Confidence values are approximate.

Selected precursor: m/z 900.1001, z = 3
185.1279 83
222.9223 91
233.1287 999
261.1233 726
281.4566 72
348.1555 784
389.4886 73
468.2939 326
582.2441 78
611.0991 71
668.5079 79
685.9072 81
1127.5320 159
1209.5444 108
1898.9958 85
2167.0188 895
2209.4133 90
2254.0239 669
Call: LAPYSPESYLHNRTGEDNADAHLK, tentative
Measured neutral mass: 2697.278 Da
Fragment annotation: 2167.0188 is y19, 348.1555 is int. PYS, 2254.0239 is y20, 468.2939 is y4, 1127.5320 is y20(2+), 185.1279 is b2

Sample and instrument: The sample was sourced from Nitrososphaera viennensis EN76. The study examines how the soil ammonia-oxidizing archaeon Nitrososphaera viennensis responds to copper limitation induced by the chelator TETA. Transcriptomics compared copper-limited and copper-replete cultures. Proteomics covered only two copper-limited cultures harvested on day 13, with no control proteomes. Sample conditions: strain: EN76; material: cells; treatment: copper limitation (TETA chelator); time: 13 days; extract: TRIzol protein extract. The protein sample was treated with trypsin for digestion. Instrument of acquisition: Q Exactive Plus. Fragment m/z values are singly charged equivalents where a charge could be assigned, and as recorded otherwise.